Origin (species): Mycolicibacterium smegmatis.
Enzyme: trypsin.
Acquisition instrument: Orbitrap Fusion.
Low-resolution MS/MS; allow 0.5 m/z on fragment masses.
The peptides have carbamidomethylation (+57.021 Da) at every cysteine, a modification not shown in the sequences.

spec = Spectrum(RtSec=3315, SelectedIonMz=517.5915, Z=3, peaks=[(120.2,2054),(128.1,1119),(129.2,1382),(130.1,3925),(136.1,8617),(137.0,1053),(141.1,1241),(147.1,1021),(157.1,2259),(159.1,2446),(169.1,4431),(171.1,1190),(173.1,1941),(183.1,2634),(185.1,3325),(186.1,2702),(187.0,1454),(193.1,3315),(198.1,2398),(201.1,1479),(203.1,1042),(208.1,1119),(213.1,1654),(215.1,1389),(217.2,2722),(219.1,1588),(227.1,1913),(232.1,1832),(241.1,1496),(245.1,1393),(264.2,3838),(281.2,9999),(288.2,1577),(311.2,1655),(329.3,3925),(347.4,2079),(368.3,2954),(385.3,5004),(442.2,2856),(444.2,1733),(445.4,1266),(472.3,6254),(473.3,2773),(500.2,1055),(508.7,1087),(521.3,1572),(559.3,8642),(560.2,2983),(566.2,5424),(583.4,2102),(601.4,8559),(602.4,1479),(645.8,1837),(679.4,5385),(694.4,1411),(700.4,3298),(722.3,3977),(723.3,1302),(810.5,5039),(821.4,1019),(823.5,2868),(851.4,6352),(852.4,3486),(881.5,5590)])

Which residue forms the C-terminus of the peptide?
Arginine (R).

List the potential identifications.
TRWDYEVESPLR
ID confidence: 99%

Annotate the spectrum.
imm. Y: 136.1
y1-H2O+: 157.1
imm. W: 159.1
y3++: 193.1
b2-NH3+: 241.1
y2+: 288.2
y3-NH3+: 368.3
y3+: 385.3
b3+: 444.2
y4+: 472.3
b4+: 559.3
b4+ isotope: 560.2
y5-H2O+: 583.4
y5+: 601.4
y5+ isotope: 602.4
y6+: 700.4
b5+: 722.3
b5+ isotope: 723.3
b6+: 851.4
b6+ isotope: 852.4

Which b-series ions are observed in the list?
b3, b4, b5 and b6.

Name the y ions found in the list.
y2, y3, y4, y5 and y6.